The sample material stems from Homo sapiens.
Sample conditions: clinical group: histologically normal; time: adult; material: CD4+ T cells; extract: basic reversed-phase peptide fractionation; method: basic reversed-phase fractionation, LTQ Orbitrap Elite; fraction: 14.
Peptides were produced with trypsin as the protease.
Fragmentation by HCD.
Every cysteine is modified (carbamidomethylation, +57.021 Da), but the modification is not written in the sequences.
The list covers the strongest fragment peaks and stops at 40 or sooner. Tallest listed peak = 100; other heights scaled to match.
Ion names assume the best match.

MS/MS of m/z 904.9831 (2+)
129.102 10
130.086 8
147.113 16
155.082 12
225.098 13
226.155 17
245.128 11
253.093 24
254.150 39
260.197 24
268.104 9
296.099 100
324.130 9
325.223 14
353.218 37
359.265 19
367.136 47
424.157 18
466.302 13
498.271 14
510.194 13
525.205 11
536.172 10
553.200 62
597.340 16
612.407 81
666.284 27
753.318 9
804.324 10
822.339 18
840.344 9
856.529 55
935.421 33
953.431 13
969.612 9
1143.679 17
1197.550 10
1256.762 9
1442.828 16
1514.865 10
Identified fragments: 147.11 [y1]; 260.20 [y2]; 359.27 [y3]; 612.41 [y6]; 856.53 [y8]; 969.61 [y9]; 1143.68 [y11]; 1256.76 [y12]; 1442.83 [y14]; 296.10 [b2]; 367.14 [b3]; 424.16 [b4]; 553.20 [b5]; 666.28 [b6]; 753.32 [b7]; 840.34 [b8]; 953.43 [b9]; 1197.55 [b11]; 129.10 [y1-H2O]; 130.09 [y1-NH3]; 822.34 [b8-H2O]; 935.42 [b9-H2O]; 268.10 [a2]; 525.21 [a5]; 155.08 [int. PG]; 245.13 [int. PF]; 254.15 [int. PGV]; 353.22 [int. PGVV]; 466.30 [int. PGVVL]; 498.27 [int. PFPGV]; 597.34 [int. PFPGVV]
Best match: (+43.01)-DHAGEISSLPFPGVVLK, probability 99%
Modifications: carbamylation on the N-terminus; Chemical formula: C82H129N21O25; Precursor mass error: +2.7 ppm; Matched intensity: 87%; Protein: FYN-binding protein 1 (FYB1, O15117); Residues: 249-265; Organism: Homo sapiens; Order not fixed by the main ion series: D1-H2, P10-F11, P12-V14